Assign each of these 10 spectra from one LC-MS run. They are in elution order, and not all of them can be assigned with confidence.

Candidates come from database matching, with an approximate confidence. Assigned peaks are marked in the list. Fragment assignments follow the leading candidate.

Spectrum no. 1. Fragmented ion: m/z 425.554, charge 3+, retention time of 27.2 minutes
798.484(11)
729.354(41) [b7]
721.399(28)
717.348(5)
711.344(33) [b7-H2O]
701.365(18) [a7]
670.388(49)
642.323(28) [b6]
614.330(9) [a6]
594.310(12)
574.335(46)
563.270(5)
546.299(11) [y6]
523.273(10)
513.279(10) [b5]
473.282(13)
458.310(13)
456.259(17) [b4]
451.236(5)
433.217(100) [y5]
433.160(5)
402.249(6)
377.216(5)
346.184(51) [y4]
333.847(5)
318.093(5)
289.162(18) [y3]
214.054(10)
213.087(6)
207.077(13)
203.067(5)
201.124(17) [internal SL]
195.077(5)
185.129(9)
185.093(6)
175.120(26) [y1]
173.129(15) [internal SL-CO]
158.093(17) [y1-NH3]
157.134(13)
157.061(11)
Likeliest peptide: LRGD(+14.02)GESLSGGGR (confidence 0.55); LR(+14.02)GDGESLSGGGR (confidence 0.35)
The peaks do not settle the modification site.

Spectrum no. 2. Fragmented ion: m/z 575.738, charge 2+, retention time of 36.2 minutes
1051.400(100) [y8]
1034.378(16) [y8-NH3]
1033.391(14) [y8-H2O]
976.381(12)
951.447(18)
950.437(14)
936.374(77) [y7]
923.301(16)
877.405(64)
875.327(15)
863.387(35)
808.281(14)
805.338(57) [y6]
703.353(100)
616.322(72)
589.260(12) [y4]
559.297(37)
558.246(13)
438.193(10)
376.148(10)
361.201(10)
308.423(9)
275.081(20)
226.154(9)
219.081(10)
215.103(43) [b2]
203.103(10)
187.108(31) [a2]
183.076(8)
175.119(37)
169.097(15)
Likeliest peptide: VDMSEYQEK with a sodium ion in place of a proton (+21.982 Da); the site is not settled (confidence 0.90)

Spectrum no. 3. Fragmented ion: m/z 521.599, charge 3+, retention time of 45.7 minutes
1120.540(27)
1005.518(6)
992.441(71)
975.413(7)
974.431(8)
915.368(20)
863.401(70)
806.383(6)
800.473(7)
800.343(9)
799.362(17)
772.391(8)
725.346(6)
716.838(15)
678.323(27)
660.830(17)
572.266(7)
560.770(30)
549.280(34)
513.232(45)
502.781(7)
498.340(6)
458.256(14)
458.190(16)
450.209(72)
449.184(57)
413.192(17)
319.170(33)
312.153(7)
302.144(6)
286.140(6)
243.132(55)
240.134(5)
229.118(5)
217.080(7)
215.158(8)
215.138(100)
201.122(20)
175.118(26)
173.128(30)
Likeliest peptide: unassigned

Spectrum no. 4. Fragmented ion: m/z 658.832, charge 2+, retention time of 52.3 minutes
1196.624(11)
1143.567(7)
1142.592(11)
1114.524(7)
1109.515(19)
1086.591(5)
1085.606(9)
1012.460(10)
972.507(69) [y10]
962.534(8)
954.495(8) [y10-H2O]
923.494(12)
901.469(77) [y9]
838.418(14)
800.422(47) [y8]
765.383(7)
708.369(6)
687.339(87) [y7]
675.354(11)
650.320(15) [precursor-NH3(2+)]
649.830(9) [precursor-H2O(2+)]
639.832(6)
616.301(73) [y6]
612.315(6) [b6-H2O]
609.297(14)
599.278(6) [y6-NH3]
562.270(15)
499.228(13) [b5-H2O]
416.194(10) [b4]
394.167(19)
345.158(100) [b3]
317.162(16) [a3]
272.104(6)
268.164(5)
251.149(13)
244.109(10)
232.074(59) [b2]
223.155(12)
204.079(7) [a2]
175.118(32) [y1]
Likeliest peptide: GC(+71.04)LATLAPGETGR (confidence 0.35); GC(+71.04)LATALPGETGR (confidence 0.35); other (confidence 0.30)
Two adjacent residues could be the other way round.

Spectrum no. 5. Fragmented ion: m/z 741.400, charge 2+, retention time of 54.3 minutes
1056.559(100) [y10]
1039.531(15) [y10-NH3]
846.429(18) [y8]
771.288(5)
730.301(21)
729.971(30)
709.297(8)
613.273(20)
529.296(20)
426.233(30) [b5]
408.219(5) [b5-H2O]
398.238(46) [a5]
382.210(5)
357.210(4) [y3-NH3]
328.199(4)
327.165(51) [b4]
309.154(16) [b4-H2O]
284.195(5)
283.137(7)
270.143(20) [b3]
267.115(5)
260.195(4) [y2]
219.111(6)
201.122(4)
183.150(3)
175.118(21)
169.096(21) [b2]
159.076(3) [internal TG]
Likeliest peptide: PATGVPIGNTEANLK (confidence 0.90)
Mods: none
Calculated monoisotopic mass: 1480.7886 Da
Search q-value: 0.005

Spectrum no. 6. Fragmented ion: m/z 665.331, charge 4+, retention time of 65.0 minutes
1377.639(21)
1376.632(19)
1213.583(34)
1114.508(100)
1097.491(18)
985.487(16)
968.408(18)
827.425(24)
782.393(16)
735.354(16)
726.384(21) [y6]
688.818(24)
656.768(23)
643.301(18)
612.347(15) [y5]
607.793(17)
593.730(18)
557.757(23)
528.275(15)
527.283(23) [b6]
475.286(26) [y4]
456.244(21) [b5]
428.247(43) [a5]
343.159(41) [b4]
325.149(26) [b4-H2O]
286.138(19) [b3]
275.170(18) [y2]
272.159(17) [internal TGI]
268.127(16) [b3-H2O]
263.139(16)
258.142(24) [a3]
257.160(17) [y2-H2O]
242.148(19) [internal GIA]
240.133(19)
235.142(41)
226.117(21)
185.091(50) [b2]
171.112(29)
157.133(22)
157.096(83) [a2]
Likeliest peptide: SPTGIAVDKDGNIYVADTDNHSIQK (confidence 0.90)
Mods: none
Calculated monoisotopic mass: 2657.2933 Da
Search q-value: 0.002

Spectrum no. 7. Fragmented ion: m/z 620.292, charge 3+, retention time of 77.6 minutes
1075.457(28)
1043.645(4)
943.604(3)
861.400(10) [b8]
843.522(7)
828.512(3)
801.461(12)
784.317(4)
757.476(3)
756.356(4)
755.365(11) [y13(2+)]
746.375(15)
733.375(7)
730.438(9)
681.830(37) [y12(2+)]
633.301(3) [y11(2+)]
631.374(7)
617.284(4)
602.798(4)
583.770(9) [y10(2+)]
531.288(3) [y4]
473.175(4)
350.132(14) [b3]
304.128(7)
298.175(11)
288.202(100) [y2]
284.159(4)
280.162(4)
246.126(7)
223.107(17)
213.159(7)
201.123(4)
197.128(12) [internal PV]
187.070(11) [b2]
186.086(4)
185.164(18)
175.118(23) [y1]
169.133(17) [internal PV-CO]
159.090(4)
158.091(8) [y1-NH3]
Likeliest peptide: EGYFPVAPTDTQQDIR and a sodium ion in place of a proton (+21.982 Da), position not fixed by the fragments (confidence 0.90)

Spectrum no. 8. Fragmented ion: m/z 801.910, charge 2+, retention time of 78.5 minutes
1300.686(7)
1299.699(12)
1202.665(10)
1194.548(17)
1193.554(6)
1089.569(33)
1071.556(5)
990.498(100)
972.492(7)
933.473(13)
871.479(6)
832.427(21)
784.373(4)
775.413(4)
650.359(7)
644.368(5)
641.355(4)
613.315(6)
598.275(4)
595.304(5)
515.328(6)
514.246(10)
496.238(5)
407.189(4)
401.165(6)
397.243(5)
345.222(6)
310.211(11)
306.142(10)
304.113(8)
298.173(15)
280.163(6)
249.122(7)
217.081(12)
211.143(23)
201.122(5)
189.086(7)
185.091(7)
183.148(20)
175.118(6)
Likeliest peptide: unknown

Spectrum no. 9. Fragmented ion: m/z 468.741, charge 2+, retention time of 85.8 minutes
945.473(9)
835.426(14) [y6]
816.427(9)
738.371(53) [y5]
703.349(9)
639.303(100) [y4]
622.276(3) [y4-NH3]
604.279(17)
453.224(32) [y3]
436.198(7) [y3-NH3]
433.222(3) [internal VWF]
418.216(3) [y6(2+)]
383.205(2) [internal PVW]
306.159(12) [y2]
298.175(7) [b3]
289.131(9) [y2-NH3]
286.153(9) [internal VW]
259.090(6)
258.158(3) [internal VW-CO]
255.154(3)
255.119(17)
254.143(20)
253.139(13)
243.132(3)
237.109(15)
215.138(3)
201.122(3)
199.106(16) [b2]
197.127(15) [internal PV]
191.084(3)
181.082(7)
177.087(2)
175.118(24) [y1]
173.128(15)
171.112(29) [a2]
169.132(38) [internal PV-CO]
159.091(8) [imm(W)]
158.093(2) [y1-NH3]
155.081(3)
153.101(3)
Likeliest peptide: TPVWFMR (confidence 0.99)
Mods: none
Calculated monoisotopic mass: 935.4687 Da
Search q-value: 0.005

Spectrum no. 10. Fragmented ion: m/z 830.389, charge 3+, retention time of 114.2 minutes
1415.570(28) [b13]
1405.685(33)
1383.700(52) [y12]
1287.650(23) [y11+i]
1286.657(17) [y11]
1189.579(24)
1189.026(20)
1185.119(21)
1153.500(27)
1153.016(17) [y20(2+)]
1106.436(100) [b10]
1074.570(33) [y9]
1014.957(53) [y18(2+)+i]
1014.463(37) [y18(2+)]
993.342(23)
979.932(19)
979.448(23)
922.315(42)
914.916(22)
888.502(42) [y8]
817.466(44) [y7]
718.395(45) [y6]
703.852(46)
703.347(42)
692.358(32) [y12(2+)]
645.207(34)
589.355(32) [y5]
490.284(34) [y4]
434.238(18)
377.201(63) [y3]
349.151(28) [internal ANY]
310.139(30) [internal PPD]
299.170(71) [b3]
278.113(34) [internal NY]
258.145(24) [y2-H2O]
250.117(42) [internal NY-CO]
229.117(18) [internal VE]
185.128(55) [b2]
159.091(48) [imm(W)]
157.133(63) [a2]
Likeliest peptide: LANYAEYSGDPPDWAVEVLTEK + a sodium ion in place of a proton (+21.982 Da) (site open) (confidence 0.90)

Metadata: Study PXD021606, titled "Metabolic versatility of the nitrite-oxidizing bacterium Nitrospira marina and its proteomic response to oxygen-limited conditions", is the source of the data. Sampled organism(s): Nitrospira marina Nb-295. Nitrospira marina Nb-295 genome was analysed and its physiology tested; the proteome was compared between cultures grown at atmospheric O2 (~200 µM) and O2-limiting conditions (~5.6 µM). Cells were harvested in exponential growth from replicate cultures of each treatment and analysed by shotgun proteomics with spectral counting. Experimental condition: strain: Nb-295; material: cells. The proteins had been digested by trypsin. The mass spectrometer used for acquisition was Q Exactive.